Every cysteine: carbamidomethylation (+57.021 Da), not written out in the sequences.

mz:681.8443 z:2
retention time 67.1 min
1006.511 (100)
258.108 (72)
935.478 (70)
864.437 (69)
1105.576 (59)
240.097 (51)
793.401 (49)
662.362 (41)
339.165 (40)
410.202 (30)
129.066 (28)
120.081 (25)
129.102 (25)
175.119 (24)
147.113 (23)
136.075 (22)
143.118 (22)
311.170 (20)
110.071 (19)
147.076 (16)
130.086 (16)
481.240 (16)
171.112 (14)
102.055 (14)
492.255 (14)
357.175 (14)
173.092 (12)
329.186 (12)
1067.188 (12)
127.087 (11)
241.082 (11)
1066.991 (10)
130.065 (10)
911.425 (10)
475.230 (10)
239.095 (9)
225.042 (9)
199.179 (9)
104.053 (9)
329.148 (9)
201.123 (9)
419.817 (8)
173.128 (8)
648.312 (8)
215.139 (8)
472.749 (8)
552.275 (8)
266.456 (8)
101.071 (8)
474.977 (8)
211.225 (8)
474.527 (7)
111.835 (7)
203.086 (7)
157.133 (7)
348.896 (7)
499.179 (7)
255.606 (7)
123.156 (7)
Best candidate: EQVAAAMGIYGPR
Probability correct: 99%
Modifications: none
Molecular formula: C59H95N17O18S
Theoretical neutral mass: 1361.6762 Da
Mass error: -1.6 ppm
Explained intensity: 65%
Bond coverage: 8 of 12
From protein: Sedoheptulose-1,7-bisphosphatase, chloroplastic (AXG93_868s1570, A0A176VK27)
Location: 214-226
Organism: Marchantia polymorpha
Peaks accounted for: y1 +R (175.119) | y4 +YGP (492.255) | y6 +GI (662.362) | y7 +M (793.401) | y8 +A (864.437) | y9 +A (935.478) | y10 +A (1006.511) | y11 +V (1105.576) | b2 +EQ (258.108) | b3 +V (357.175) | y4-NH3 (475.230) | b2-H2O (240.097) | b2-NH3 (241.082) | b3-H2O (339.165) | b4-H2O (410.202) | b5-H2O (481.240) | b6-H2O (552.275) | a1 (102.055) | internal VA-CO (143.118) | internal VA (171.112) | internal AM (203.086) | immonium Q (101.071) | immonium M (104.053) | immonium Y (136.075)

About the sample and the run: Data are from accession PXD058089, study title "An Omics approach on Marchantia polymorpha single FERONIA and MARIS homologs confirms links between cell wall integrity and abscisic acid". Sampled organism(s): Marchantia polymorpha. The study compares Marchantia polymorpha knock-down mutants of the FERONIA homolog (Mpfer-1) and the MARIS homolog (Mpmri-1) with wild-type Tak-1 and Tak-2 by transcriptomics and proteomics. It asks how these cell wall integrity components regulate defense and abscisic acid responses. The sample: run type: fraction series; material: thallus with rhizoids; pooled conditions: Tak-1, Tak-2, Mpfer-1, Mpmri-1; extract: strong cation exchange fractionation; fraction: SCX fraction 8. The sample was digested using trypsin. Tandem mass spectra were obtained on Q Exactive Plus by means of HCD fragmentation.